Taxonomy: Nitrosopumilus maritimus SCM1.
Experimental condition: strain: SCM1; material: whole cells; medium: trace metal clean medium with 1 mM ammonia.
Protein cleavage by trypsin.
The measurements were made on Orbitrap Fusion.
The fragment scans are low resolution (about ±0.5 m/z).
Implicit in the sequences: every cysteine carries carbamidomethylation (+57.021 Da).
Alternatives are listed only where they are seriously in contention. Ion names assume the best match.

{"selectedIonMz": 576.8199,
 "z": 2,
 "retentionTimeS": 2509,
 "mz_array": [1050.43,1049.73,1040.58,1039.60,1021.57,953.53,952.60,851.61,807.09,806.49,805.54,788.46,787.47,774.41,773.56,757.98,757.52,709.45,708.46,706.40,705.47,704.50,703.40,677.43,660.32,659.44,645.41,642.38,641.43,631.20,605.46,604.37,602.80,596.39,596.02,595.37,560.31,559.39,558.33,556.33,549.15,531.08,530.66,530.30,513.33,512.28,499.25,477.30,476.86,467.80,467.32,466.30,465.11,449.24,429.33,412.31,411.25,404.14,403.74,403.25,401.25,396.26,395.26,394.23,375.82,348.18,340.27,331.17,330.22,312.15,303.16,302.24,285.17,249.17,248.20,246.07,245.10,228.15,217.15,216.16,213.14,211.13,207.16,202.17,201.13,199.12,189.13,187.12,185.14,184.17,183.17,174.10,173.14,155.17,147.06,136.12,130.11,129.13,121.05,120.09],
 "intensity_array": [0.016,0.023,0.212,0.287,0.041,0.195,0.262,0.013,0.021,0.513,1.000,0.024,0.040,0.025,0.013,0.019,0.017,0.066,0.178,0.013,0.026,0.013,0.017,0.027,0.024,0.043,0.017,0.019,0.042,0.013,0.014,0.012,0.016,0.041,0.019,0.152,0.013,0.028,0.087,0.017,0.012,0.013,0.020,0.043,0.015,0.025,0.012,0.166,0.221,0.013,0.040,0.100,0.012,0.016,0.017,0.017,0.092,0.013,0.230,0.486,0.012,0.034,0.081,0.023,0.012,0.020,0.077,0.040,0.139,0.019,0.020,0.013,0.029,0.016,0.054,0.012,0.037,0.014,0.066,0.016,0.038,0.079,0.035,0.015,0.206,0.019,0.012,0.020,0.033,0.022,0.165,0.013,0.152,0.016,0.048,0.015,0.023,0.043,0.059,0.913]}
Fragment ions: 147.06 (y1 +K) | 248.20 (y2 +T) | 395.26 (y3 +F) | 466.30 (y4 +A) | 595.37 (y5 +E) | 708.46 (y6 +L) | 805.54 (y7 +P) | 403.25 (y7^2+) | 952.60 (y8 +F) | 476.86 (y8^2+) | 1039.60 (y9 +S) | 201.13 (b2 +IS) | 348.18 (b3 +F) | 558.33 (b5 +PL) | 129.13 (y1-18) | 787.47 (y7-18) | 1021.57 (y9-18) | 183.17 (b2-18) | 330.22 (b3-18) | 173.14 (a2) | 659.44 (a6) | 120.09 (imm F) | 467.32 (y4 M+1) | 559.39 (b5 M+1) | 709.45 (y6 M+1) | 806.49 (y7 M+1) | 953.53 (y8 M+1) | 1040.58 (y9 M+1)
Call: ISFPLEAFTK
Estimated probability: 0.99
Calculated mass: 1151.6227 Da; Explained intensity: 74%; Bonds covered: 9 of 9; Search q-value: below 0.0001; Taxon: Nitrosopumilus maritimus; Order not shown by the fragments: none